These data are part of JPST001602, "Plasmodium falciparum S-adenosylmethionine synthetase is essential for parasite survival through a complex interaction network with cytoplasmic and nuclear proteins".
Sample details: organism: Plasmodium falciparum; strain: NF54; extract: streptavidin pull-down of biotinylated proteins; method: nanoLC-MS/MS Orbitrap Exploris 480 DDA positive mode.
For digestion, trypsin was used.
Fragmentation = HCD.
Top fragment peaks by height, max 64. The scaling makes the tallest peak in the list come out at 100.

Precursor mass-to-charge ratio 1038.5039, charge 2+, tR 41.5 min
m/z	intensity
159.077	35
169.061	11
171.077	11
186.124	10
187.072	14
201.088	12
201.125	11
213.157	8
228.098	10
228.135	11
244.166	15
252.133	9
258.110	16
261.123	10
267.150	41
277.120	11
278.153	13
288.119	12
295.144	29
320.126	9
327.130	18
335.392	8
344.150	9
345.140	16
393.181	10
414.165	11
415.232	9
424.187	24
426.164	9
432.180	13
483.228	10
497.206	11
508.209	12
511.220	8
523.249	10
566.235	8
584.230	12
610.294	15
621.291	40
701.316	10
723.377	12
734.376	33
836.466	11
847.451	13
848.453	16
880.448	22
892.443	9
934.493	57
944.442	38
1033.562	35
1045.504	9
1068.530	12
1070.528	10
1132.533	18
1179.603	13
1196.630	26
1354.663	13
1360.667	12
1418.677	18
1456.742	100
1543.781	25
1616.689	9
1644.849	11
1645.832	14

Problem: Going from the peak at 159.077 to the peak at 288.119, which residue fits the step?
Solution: The interval measures 129.042 and matches glutamate (E), residue mass 129.043.

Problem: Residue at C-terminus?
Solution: That is lysine (K).

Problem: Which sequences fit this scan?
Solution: SAEGSTSPYYVSLILDDMK
Confidence in the match: almost certain, 99%

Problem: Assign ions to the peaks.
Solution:
* 278.153 = y2
* 393.181 = y3
* 508.209 = y4
* 621.291 = y5
* 734.376 = y6
* 847.451 = y7
* 934.493 = y8
* 1033.562 = y9
* 1196.630 = y10
* 1456.742 = y12
* 1543.781 = y13
* 159.077 = b2
* 288.119 = b3
* 345.140 = b4
* 432.180 = b5
* 261.123 = y2-17
* 1179.603 = y10-17
* 327.130 = b4-18
* 414.165 = b5-18
* 169.061 = internal EG-18
* 187.072 = internal EG
* 201.088 = internal AE
* 201.125 = internal SL
* 258.110 = internal AEG
* 424.187 = internal PYY
* 511.220 = internal SPYY
* 723.377 = internal PYYVSL

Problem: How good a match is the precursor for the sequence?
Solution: Error +7.9 ppm vs. calculated m/z 1038.4957.

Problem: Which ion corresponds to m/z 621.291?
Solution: At m/z 621.291 the ion is y5, which denotes the last 5 residues (LDDMK), charge 1+.